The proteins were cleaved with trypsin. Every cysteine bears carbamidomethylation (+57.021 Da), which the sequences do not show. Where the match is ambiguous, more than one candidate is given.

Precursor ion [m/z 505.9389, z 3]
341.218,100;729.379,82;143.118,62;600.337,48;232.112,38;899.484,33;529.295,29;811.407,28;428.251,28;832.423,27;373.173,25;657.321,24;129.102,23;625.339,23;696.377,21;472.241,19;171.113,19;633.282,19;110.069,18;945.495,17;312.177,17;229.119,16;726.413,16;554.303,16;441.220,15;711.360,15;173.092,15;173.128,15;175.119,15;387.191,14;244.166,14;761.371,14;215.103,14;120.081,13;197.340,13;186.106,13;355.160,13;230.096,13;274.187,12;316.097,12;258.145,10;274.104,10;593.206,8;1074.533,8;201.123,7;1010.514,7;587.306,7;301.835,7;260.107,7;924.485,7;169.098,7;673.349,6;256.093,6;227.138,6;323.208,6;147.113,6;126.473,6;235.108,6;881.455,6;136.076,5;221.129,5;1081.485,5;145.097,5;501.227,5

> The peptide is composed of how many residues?
Its length is 14 residues.

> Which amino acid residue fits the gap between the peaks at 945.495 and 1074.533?
The peaks are 129.038 apart, matching glutamate (E) with residue mass 129.043.

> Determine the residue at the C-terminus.
R (arginine).

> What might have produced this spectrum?
* GLTAVELAKDDEVR	99%

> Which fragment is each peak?
| m/z | ion |
|---|---|
| 143.118 | a2 |
| 171.113 | b2 |
| 175.119 | y1 |
| 244.166 | a3 |
| 274.187 | y2 |
| 501.227 | y4-NH3 |
| 587.306 | y10²⁺ |
| 633.282 | y5 |
| 673.349 | y12²⁺ |
| 761.371 | y6 |
| 832.423 | y7 |
| 945.495 | y8 |
| 1074.533 | y9 |
Probably mixed in: CVEGM(ox)IDAALEHR (3+, m/z 506.23): b2 260.107, y2 312.177, y3 441.220, y4 554.303, b5 593.206, y5 625.339, y6 696.377, y7 811.407, y8 924.485